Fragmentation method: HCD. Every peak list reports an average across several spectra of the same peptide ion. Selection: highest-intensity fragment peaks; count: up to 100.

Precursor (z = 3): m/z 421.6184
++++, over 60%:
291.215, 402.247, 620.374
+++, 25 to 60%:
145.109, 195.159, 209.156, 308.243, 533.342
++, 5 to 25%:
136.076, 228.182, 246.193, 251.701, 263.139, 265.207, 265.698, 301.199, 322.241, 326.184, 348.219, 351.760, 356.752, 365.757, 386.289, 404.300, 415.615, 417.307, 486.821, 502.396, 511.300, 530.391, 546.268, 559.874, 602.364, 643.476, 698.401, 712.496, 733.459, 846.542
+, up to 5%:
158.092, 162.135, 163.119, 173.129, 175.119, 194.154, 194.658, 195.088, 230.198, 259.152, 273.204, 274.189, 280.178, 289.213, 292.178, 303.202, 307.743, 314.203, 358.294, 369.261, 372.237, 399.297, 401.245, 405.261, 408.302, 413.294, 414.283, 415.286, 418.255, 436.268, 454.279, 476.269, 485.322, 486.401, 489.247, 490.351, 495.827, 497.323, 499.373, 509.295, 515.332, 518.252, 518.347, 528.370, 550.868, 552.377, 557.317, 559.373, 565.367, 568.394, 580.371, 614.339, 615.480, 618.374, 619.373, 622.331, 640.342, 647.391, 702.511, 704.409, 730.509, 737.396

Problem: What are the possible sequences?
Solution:
#1 (+144.10)-K(+144.10)LLSIEK(+144.10): fairly confident

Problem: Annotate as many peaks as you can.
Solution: 291.215 (y1); 533.342 (y3); 620.374 (y4); 733.459 (y5); 846.542 (y6); 417.307 (b1); 209.156 (b1 2+); 530.391 (b2); 265.698 (b2 2+); 643.476 (b3); 322.241 (b3 2+); 730.509 (b4); 365.757 (b4 2+); 486.821 (b6 2+); 273.204 (y1-H2O); 274.189 (y1-NH3); 402.247 (y2-H2O); 515.332 (y3-H2O); 602.364 (y4-H2O); 712.496 (b4-H2O); 356.752 (b4-H2O 2+); 413.294 (b5-H2O 2+); 502.396 (a2); 615.480 (a3); 702.511 (a4); 415.615 (precursor-H2O 3+); 314.203 (LLS internal); 145.109 (intact tag)